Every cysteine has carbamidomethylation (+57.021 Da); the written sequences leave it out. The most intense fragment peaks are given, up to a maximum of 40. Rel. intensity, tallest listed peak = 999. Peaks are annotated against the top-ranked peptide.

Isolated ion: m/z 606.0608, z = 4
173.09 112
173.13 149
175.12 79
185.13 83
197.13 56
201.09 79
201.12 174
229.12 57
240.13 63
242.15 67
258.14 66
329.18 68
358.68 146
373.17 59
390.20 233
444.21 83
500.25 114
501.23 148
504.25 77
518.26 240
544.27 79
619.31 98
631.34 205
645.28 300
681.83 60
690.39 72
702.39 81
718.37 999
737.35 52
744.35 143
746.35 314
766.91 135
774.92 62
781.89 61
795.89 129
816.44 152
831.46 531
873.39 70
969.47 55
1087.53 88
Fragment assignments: 173.09 is a2; 173.13 is internal IS-CO; 201.09 is b2; 201.12 is internal IS; 229.12 is internal VE; 242.15 is internal LQ; 258.14 is y2-H2O; 329.18 is b3; 373.17 is y3-NH3; 390.20 is y3; 444.21 is b4; 500.25 is y4-H2O; 501.23 is y4-NH3; 504.25 is internal KM[Oxidation]EV; 518.26 is y4; 544.27 is b10++; 631.34 is y5; 645.28 is b6; 681.83 is b12++; 718.37 is y6; 737.35 is b13-H2O++; 744.35 is b7; 746.35 is b13++; 774.92 is y13++; 795.89 is b14++; 831.46 is y7; 873.39 is b8; 1087.53 is b10
Peptide call: AEKN[Deamidated]SNVETLKM[Oxidation]EVISLQNEK
Probability correct: 0.80
Alternatives: AEKNSN[Deamidated]VETLKM[Oxidation]EVISLQNEK, probability 0.15
From protein: DNA repair protein RAD50 (RAD50, Q92878)
Protein positions: 491-511
Taxon: Homo sapiens

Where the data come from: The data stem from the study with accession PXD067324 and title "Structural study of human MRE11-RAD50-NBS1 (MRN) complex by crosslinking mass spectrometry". The biological source of the sample is Homo sapiens. Recorded for this sample: material: purified recombinant MRN complex with ATM and DNA; strain: Expi293F (expression host); treatment: BS3 crosslinking with 80 bp dsDNA, ATP and ATM; extract: in-gel trypsin digest. Protease: trypsin. Mass spectrometer used: Orbitrap Exploris 480. The software merged each recognised isotope cluster into one peak at charge 1.